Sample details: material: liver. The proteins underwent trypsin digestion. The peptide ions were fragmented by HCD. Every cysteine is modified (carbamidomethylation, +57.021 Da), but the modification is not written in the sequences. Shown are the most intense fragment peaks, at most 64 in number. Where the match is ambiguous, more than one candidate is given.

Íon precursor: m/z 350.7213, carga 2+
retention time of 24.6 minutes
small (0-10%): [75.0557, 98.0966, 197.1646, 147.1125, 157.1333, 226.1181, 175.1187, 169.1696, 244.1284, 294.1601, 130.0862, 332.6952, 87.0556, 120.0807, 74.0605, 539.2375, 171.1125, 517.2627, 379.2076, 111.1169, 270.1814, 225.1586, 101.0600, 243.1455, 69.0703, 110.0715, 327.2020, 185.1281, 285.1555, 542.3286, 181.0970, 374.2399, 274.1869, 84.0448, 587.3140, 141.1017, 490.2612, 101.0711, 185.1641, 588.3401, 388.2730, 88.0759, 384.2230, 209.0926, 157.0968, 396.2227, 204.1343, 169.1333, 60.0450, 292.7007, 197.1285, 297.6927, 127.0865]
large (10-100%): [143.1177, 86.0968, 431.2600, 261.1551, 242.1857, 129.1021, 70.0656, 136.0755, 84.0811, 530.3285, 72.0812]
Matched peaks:
m/z 147.1125: y1 +K
m/z 204.1343: y2 +G
m/z 261.1551: y3 +G
m/z 374.2399: y4 +L
m/z 431.2600: y5 +G
m/z 157.0968: b2 +VG
m/z 270.1814: b3 +L
m/z 327.2020: b4 +G
m/z 130.0862: y1-NH3
m/z 243.1455: y3-H2O
m/z 244.1284: y3-NH3
m/z 129.1021: a2
m/z 242.1857: a3
m/z 285.1555: GLGG internal
m/z 72.0812: imm V
m/z 84.0811: imm K-NH3
m/z 86.0968: imm L/I
Putative peptide: VGLGLGGK
Probability correct: 99%
Mods: none | Mass error: +0.2 ppm | Explained intensity: 39% | Bond coverage: 6 of 7 | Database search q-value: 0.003 | Neutral mass: 699.428 Da | Order not shown by the fragments: V1-G2